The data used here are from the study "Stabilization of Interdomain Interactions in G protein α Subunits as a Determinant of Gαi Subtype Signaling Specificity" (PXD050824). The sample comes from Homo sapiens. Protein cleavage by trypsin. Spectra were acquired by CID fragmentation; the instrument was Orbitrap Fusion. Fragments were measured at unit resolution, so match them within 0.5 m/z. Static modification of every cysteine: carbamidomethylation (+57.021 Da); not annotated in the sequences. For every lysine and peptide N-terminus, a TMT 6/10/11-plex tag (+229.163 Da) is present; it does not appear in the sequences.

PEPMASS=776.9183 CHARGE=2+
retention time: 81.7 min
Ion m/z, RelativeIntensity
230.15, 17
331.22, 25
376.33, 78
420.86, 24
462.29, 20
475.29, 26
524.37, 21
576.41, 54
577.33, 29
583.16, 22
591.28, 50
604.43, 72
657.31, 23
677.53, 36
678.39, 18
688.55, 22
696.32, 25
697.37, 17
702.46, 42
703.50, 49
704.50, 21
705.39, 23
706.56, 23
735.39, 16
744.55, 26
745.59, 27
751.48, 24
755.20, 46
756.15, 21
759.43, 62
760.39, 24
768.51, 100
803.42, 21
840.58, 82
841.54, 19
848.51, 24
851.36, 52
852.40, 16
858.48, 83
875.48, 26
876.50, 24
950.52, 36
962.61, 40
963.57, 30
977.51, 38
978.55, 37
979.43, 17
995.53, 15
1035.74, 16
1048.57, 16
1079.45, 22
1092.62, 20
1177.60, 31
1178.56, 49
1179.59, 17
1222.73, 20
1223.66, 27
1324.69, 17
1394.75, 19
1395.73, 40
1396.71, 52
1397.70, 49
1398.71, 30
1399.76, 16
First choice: TMESGLEAEK
Match confidence: 99%
Precursor mass error: +0.0 ppm
Bonds covered: 9 of 9
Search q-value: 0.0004
Protein: Ras association domain-containing protein 8 (RASSF8, Q8NHQ8)
Protein positions: 267-276
Species: Homo sapiens
Measured neutral mass: 1551.822 Da
Fragment annotation:
331.22  b(1)+
376.33  y(1)+
462.29  b(2)+
576.41  y(3)+
591.28  b(3)+
678.39  b(4)+
705.39  y(4)+
735.39  b(5)+
848.51  b(6)+
875.48  y(6)+
962.61  y(7)+
963.57  y(7)+ M+1
977.51  b(7)+
1048.57  b(8)+
1177.60  b(9)+
1222.73  y(9)+